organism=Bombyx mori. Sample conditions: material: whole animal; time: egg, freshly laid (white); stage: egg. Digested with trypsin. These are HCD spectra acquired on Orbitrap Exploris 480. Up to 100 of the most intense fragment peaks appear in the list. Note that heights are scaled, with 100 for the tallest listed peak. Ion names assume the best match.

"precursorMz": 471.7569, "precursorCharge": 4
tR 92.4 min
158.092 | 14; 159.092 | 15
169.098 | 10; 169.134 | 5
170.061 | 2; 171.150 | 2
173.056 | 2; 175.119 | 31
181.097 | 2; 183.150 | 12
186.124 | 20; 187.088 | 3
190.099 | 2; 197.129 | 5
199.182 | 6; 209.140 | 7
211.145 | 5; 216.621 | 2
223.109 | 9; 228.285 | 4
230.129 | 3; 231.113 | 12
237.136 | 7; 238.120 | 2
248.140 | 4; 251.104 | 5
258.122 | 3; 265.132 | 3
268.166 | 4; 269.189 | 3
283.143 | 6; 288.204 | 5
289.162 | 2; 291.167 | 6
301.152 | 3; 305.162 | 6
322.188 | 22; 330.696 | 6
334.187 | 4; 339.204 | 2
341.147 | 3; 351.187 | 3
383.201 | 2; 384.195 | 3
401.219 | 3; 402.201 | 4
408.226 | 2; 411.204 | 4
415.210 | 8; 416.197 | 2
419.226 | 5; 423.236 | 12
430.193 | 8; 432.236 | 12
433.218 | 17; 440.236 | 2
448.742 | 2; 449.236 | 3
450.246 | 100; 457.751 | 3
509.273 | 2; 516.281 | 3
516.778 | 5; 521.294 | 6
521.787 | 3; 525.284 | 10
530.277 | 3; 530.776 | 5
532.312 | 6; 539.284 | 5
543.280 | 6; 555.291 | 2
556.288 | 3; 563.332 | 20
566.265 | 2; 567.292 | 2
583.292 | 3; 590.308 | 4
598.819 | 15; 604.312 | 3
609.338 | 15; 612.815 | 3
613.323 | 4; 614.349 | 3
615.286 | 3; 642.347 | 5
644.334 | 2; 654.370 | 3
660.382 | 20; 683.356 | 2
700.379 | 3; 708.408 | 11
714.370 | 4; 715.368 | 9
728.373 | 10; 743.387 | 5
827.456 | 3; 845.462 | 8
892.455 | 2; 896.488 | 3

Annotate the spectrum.
175.119 (y1) | 322.188 (y2) | 450.246 (y3) | 563.332 (y4) | 660.382 (y5) | 330.696 (y5++) | 173.056 (b2) | 301.152 (b3) | 430.193 (b4) | 543.280 (b5) | 642.347 (b6) | 827.456 (b7) | 457.751 (b8++) | 539.284 (b9++) | 612.815 (b10++) | 158.092 (y1-NH3) | 305.162 (y2-NH3) | 432.236 (y3-H2O) | 433.218 (y3-NH3) | 613.323 (y9-NH3++) | 283.143 (b3-H2O) | 896.488 (b8-H2O) | 448.742 (b8-H2O++) | 449.236 (b8-NH3++) | 530.277 (b9-H2O++) | 530.776 (b9-NH3++) | 402.201 (a4) | 614.349 (a6) | 183.150 (int. PI-CO) | 186.124 (int. GK) | 211.145 (int. PI) | 223.109 (int. SY-CO) | 251.104 (int. SY) | 339.204 (int. PIQ) | 583.292 (int. K[Carbamidomethyl]SYF)

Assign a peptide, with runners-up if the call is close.
- DGKEIVK[Carbamidomethyl]SYFPIQFR, 90%